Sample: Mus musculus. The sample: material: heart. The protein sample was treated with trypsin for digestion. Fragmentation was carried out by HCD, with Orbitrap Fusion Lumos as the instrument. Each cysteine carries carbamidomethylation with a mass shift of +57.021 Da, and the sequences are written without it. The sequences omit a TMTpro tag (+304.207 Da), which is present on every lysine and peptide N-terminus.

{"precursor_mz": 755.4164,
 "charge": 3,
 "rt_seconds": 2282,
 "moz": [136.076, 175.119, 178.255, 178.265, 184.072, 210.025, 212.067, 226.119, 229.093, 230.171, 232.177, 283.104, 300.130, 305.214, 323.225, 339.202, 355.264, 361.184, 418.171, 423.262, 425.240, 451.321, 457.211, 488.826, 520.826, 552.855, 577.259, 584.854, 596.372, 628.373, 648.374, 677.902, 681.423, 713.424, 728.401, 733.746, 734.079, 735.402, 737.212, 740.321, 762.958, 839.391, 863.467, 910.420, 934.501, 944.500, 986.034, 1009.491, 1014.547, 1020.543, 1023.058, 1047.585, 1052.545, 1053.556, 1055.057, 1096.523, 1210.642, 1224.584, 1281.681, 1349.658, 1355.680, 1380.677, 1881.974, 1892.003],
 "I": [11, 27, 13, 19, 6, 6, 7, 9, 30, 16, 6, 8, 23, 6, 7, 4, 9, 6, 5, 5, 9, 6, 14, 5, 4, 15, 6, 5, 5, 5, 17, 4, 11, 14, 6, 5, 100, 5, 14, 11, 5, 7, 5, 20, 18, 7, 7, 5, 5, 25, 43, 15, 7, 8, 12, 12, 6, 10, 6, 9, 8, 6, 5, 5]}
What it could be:
- KM[+15.9949]GVQSVAVYSEADR, probability 99%
Molecular formula: C85[13C]14H164N22[15N]4O31S | Monoisotopic mass: 2263.2128 Da | Error: +6.4 ppm | Intensity explained: 36% | Backbone bonds with an ion: 10 of 14 | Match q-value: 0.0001 | Protein match: Methylcrotonoyl-CoA carboxylase subunit alpha, mitochondrial (Mccc1, Q99MR8) | Position in protein: 66-80 | Taxon: Mus musculus | Precursor neutral mass: 2263.227 Da | Order not fixed by the main ion series: K1-M2, G3-V4, S11-E12, A13-D14
Peak identities: 175.12 y1 | 361.18 y3 | 577.26 y5 | 740.32 y6 | 839.39 y7 | 910.42 y8 | 1009.49 y9 | 1096.52 y10 | 1224.58 y11 | 1380.68 y13 | 520.83 b4^2 | 584.85 b5^2 | 628.37 b6^2 | 677.90 b7^2 | 713.42 b8^2 | 762.96 b9^2 | 734.08 prec-CH4SO^3 | 136.08 Imm-Y | 305.21 intact tag